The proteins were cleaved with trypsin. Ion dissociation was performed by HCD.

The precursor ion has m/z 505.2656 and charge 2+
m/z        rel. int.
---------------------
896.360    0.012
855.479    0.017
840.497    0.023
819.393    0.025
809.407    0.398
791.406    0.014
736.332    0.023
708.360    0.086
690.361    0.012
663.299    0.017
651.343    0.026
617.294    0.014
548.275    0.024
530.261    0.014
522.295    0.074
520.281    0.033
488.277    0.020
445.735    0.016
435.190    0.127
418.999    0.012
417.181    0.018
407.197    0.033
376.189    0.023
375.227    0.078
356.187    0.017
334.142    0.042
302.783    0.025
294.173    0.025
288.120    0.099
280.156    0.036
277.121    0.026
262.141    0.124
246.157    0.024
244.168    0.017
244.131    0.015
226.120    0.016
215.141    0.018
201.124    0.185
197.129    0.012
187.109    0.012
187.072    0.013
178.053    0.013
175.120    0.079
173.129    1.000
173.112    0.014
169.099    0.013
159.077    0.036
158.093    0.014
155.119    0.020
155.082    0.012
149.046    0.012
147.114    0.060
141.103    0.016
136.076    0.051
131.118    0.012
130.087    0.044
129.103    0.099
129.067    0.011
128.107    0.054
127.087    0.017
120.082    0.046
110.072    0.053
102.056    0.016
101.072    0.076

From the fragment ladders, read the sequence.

The precursor m/z of 505.2656 at charge 2+ translates to a neutral mass of 1008.517 Da.

The y ions, taken from the C-terminus, build up from water plus a proton (19.018):
y1 147.114: +128.096 = K
y2 262.141: +115.027 = D
y3 375.227: +113.086 = L/I
y4 522.295: +147.068 = F
y5 651.343: +129.048 = E
y6 708.360: +57.017 = G
y7 809.407: +101.047 = T
From the final y ion to the full peptide (MH+): 200.12 = a gap consistent with L/I + S, or T + V

Combined: [200.12]TGEFLDK. These steps give only the mass of each gap. Leu and Ile weigh the same, so both are written L.

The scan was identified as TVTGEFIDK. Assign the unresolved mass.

TV accounts for the 200.12 gap (calc. 200.116).
Total: 1008.513 Da calculated, 1008.517 Da from the precursor.

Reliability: near certain
Matched peaks: 102.056 (imm. E), 120.082 (imm. F), 129.103 (y1-H2O+), 130.087 (y1-NH3+), 147.114 (y1+), 159.077 (int(TG)), 173.129 (a2+), 187.072 (int(GE)), 201.124 (b2+), 244.131 (y2-H2O+), 262.141 (y2+), 277.121 (int(EF)), 288.120 (int(TGE)), 334.142 (int(GEF)), 375.227 (y3+), 376.189 (int(FID)), 435.190 (int(TGEF)), 445.735 (y8-H2O++), 522.295 (y4+), 617.294 (b6-H2O+), 651.343 (y5+), 708.360 (y6+), 791.406 (y7-H2O+), 809.407 (y7+)